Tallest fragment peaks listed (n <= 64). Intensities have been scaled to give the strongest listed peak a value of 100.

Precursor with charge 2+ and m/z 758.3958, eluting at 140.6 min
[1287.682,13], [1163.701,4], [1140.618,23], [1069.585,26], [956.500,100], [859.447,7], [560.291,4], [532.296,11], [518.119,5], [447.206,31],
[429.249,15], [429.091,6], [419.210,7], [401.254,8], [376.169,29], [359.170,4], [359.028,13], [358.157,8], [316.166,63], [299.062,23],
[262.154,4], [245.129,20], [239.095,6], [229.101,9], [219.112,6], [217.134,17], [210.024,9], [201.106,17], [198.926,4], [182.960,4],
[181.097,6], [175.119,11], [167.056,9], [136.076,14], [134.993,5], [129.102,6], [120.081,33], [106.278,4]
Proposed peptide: MPFALPFNLYFR
Estimated probability: 0.99
Alternatives: none in contention
Bonds covered: 6 of 11
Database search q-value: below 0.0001
Protein: Uncharacterized protein (LtaPh_2501300, A0A640KIQ6)
Location: 415-426
Measured neutral mass: 1514.777 Da
Order not fixed by the main ion series: M1-P2, F7-F11
Assignments:
m/z 956.500: y7
m/z 316.166: internal PFA
m/z 120.081: imm. F
m/z 447.206: b4
m/z 376.169: b3
m/z 1069.585: y8
m/z 1140.618: y9
m/z 245.129: internal PF
m/z 217.134: internal PF-CO
m/z 201.106: a2
m/z 429.249: internal PFAL
m/z 136.076: imm. Y
m/z 1287.682: y10
m/z 175.119: y1
m/z 532.296: a5
m/z 229.101: b2
m/z 358.157: b3-H2O
m/z 419.210: a4
m/z 859.447: y6
m/z 219.112: internal FA
m/z 560.291: b5
m/z 359.170: internal PFN

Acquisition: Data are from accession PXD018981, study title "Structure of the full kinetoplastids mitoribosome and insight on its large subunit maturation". Species in the dataset: Leishmania tarentolae and Trypanosoma cruzi cruzi. Protein digestion was performed with trypsin. How were the spectra acquired? On Q Exactive, using HCD.